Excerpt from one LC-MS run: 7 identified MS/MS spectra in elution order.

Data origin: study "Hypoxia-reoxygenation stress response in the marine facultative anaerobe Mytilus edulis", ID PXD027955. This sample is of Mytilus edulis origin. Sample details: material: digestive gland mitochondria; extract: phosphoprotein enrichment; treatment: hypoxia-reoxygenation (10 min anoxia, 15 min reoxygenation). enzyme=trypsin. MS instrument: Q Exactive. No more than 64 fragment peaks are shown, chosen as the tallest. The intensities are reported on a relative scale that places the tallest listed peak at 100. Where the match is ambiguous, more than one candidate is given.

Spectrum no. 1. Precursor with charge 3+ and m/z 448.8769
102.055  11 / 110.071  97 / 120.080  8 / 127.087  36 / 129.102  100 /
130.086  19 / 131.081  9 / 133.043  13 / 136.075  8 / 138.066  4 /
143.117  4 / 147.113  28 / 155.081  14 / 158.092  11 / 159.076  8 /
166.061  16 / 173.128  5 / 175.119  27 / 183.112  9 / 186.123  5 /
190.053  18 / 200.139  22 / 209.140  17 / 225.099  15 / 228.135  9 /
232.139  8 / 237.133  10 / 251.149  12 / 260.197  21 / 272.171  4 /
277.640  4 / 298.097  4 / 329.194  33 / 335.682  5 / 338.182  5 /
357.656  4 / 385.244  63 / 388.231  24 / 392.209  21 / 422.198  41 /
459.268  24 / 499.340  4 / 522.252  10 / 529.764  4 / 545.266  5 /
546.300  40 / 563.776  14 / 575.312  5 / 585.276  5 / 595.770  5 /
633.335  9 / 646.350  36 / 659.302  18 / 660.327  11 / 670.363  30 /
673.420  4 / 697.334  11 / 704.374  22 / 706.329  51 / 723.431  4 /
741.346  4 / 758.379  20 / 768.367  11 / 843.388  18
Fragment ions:
175.119	y1 +R
232.139	y2 +G
388.231	y4 +GV
459.268	y5 +A
546.300	y6 +S
706.329	y7 +C[+57.0215]
843.388	y8 +H
422.198	y8++
522.252	y10++ +TV
595.770	y11++ +M[+15.9949]
155.081	b2 +GP
158.092	y1-NH3
563.776	y11-CH4SO++
127.087	a2
228.135	internal-AGV
338.182	internal-TVH
110.071	immonium H
133.043	immonium C(cam)
First choice: GPM[+15.9949]TVHC[+57.0215]SAGVGR
Match confidence: near certain

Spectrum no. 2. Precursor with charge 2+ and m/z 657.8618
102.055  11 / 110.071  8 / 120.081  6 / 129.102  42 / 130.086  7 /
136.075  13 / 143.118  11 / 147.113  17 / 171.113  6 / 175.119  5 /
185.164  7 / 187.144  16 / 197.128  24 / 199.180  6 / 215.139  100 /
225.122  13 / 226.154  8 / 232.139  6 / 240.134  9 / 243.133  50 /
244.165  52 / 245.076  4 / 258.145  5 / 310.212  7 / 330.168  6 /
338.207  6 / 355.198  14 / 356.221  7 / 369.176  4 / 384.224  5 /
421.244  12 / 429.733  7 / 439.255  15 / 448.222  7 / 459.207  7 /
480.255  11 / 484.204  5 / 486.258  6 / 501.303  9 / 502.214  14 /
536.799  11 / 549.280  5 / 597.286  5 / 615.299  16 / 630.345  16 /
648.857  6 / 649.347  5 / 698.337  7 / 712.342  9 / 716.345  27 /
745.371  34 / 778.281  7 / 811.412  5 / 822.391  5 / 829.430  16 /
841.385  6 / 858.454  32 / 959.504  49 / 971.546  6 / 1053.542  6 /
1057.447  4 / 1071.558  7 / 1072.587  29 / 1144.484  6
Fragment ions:
147.113	y1 +K
244.165	y2 +P
501.303	y4 +KE
630.345	y5 +E
745.371	y6 +D
858.454	y7 +L
429.733	y7++
959.504	y8 +T
480.255	y8++
1072.587	y9 +L
536.799	y9++
243.133	b2 +EL
356.221	b3 +L
1071.558	b9
129.102	y1-H2O
130.086	y1-NH3
226.154	y2-H2O
355.198	y3-H2O
225.122	b2-H2O
338.207	b3-H2O
439.255	b4-H2O
1053.542	b9-H2O
102.055	a1
215.139	a2
648.857	parent-H2O++
649.347	parent-NH3++
240.134	internal-EK-H2O
245.076	internal-DE
258.145	internal-EK
330.168	internal-TLD
459.207	internal-TLDE
486.258	internal-LDEK
502.214	internal-DEKE
First choice: ELLTLDEKEPK
Match confidence: near certain

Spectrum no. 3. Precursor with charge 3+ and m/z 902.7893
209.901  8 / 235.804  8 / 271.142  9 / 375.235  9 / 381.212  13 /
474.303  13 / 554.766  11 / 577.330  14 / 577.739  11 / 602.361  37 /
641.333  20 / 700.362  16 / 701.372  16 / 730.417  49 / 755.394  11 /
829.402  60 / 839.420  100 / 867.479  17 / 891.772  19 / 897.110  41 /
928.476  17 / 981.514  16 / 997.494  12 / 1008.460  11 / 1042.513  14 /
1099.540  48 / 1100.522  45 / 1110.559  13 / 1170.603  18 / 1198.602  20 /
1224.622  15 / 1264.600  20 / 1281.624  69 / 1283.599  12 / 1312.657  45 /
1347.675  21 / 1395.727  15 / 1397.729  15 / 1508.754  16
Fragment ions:
375.235	y3 +VTR
474.303	y4 +V
602.361	y5 +Q
730.417	y6 +Q
867.479	y7 +H
981.514	y8 +N
1110.559	y9 +E
1224.622	y10 +N
1281.624	y11 +G
1508.754	y13 +NI
700.362	b6
829.402	b7 +E
928.476	b8 +V
1042.513	b9 +N
1099.540	b10 +G
1198.602	b11 +V
1312.657	b12 +N
1264.600	y11-NH3
1170.603	a11
897.110	parent-NH3+++
271.142	internal-VNG
First choice: ESDRIVEVNGVNIGNENHQQVVTR
Match confidence: near certain

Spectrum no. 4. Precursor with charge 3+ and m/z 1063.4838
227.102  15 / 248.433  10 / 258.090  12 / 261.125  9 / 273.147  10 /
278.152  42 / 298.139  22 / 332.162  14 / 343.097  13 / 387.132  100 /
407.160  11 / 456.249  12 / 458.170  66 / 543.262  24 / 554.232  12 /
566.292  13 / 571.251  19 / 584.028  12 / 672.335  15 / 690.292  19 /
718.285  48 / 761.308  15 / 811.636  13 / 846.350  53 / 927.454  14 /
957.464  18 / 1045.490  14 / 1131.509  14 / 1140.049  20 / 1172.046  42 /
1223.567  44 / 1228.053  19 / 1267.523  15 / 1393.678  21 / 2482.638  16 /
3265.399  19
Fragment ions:
278.152	y2 +MK
957.464	y8
1223.567	y10 +HE
1393.678	y12 +GI
1172.046	y21++
258.090	b2 +C[+57.0215]P
387.132	b3 +E
458.170	b4 +A
571.251	b5 +L
718.285	b6 +M[+15.9949]
846.350	b7 +Q
261.125	y2-NH3
1140.049	y21-CH4SO++
690.292	a6
227.102	internal-PE
298.139	internal-PEA
332.162	internal-ALM[+15.9949]
First choice: C[+57.0215]PEALM[+15.9949]QPSFLGM[+15.9949]ETAGIHETTYNSIMK
Match confidence: very likely

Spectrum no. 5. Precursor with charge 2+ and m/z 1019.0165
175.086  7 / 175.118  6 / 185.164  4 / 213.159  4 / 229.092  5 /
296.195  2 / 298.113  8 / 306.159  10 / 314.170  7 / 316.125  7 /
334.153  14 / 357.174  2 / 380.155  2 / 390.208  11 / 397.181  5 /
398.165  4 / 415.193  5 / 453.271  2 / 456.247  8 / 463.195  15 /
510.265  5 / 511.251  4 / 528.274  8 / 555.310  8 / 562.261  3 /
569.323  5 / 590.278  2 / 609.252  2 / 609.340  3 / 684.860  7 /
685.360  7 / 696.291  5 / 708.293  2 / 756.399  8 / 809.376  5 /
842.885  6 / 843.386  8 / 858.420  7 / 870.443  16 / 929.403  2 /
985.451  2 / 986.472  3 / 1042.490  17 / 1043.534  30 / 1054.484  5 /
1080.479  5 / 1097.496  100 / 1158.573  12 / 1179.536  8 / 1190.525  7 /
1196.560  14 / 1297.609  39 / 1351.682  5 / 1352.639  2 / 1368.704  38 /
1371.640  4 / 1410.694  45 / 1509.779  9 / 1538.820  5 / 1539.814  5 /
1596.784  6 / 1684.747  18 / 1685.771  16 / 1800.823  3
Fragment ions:
175.118	y1 +R
390.208	y3 +SQ
929.403	y7
1097.496	y9 +PA
1196.560	y10 +V
1297.609	y11 +T
1410.694	y12 +I
1596.784	y14 +SV
213.159	b2 +LV
528.274	b5 +NNS
1080.479	y9-NH3
1179.536	y10-NH3
590.278	y10-NH3++
510.265	b5-H2O
511.251	b5-NH3
185.164	a2
229.092	internal-NN
298.113	internal-NNS-H2O
316.125	internal-NNS
415.193	internal-VNNS
708.293	internal-PAYFND
First choice: LVNNSVITVPAYFNDSQR
Match confidence: very likely
Likely also present: VVDALGIPIDGKGPLGTEER/2 at m/z 1018.55, with b3 314.170, b6 555.310, y11 1158.573, y13 1368.704

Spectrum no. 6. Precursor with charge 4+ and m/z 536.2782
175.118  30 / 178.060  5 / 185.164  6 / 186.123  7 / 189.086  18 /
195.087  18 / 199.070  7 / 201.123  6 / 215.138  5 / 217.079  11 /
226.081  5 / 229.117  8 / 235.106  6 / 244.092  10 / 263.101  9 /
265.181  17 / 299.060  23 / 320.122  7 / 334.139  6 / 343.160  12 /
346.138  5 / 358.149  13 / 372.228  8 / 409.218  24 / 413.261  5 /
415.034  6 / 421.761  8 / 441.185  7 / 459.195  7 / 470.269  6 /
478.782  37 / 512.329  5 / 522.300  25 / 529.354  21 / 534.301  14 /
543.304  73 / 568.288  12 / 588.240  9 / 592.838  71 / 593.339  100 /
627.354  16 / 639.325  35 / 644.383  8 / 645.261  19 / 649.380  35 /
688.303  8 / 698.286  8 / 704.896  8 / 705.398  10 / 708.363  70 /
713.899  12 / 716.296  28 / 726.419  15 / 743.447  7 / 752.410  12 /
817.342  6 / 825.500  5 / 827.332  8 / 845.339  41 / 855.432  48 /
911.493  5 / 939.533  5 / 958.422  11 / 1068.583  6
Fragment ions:
175.118	y1 +R
529.354	y4 +VVR
265.181	y4++
644.383	y5 +D
743.447	y6 +V
372.228	y6++
421.761	y7++ +V
478.782	y8++ +N
543.304	y9++ +E
592.838	y10++ +V
649.380	y11++ +L
713.899	y12++ +E
195.087	b2 +GH
358.149	b3 +Y
459.195	b4 +T
588.240	b5 +E
645.261	b6 +G
716.296	b7 +A
845.339	b8 +E
958.422	b9 +L
413.261	y3-NH3
512.329	y4-NH3
627.354	y5-NH3
726.419	y6-NH3
939.533	y8-NH3
470.269	y8-NH3++
1068.583	y9-NH3
534.301	y9-H2O++
704.896	y12-H2O++
441.185	b4-H2O
698.286	b7-H2O
827.332	b8-H2O
688.303	a7
817.342	a8
201.123	internal-VE-CO
226.081	internal-EN-H2O
229.117	internal-VE
244.092	internal-EN
343.160	internal-VEN
593.339	y10++ M+1
705.398	y12-H2O++ M+1
First choice: GHYTEGAELVENVVDVVRR
Match confidence: near certain

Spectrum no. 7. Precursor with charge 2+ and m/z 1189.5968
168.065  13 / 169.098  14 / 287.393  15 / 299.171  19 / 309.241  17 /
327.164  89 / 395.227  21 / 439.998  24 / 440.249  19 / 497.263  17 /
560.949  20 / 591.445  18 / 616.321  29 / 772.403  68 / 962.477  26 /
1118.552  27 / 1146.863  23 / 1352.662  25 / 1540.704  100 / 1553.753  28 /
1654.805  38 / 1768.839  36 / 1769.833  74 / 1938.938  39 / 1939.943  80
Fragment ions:
616.321	y5
772.403	y7 +GV
1118.552	y10 +SC[+57.0215]V
1540.704	y14
1768.839	y16 +DL
1938.938	y18 +GI
327.164	b4
440.249	b5 +I
497.263	b6 +G
299.171	a4
169.098	internal-PA
1769.833	y16 M+1
1939.943	y18 M+1
First choice: TGPAIGIDLGTTYSC[+57.0215]VGVFQHGK
Match confidence: very likely